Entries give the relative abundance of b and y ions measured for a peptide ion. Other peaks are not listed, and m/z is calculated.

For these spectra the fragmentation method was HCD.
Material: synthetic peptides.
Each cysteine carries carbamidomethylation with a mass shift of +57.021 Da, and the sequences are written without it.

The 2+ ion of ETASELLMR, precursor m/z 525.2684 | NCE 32
175.119 -- 44 (y(1))
231.098 -- 17 (b(2))
266.667 -- 1 (y(4)²⁺)
306.159 -- 53 (y(2))
374.705 -- 2 (y(6)²⁺)
389.167 -- 2 (b(4))
410.223 -- 3 (y(7)²⁺)
419.243 -- 75 (y(3))
460.747 -- 2 (y(8)²⁺)
518.209 -- 1 (b(5))
532.328 -- 100 (y(4))
631.293 -- 1 (b(6))
661.370 -- 60 (y(5))
748.402 -- 89 (y(6))
819.439 -- 82 (y(7))
920.487 -- 7 (y(8))

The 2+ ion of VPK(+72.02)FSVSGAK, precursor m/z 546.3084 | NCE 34
147.113 -- 13 (y(1))
197.128 -- 4 (b(2))
218.150 -- 4 (y(2))
275.171 -- 3 (y(3))
348.190 -- 1 (y(7)²⁺)
362.203 -- 7 (y(4))
397.245 -- 8 (b(3))
448.248 -- 2 (y(8)²⁺)
461.272 -- 2 (y(5))
496.774 -- 100 (y(9)²⁺)
544.313 -- 2 (b(4))
548.304 -- 12 (y(6))
631.345 -- 2 (b(5))
695.372 -- 30 (y(7))
895.488 -- 25 (y(8))
992.541 -- 13 (y(9))

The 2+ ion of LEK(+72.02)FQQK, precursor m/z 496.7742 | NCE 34
147.113 -- 65 (y(1))
243.134 -- 35 (b(2))
275.171 -- 28 (y(2))
375.711 -- 10 (y(5)²⁺)
403.230 -- 16 (y(3))
440.232 -- 5 (y(6)²⁺)
443.250 -- 28 (b(3))
550.298 -- 77 (y(4))
750.414 -- 100 (y(5))
879.457 -- 85 (y(6))

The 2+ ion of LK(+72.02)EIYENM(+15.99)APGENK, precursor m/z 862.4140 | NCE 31
147.113 -- 22 (y(1))
261.156 -- 44 (y(2))
314.207 -- 75 (b(2))
443.250 -- 100 (b(3))
447.220 -- 3 (y(4))
503.219 -- 7 (y(9)²⁺)
544.273 -- 83 (y(5))
556.334 -- 11 (b(4))
615.310 -- 25 (y(6))
719.397 -- 1 (b(5))
762.345 -- 14 (y(7))
876.388 -- 18 (y(8))
1005.431 -- 13 (y(9))
1168.494 -- 27 (y(10))
1180.555 -- 6 (b(9))
1281.578 -- 17 (y(11))
1410.621 -- 19 (y(12))
1463.672 -- 1 (b(12))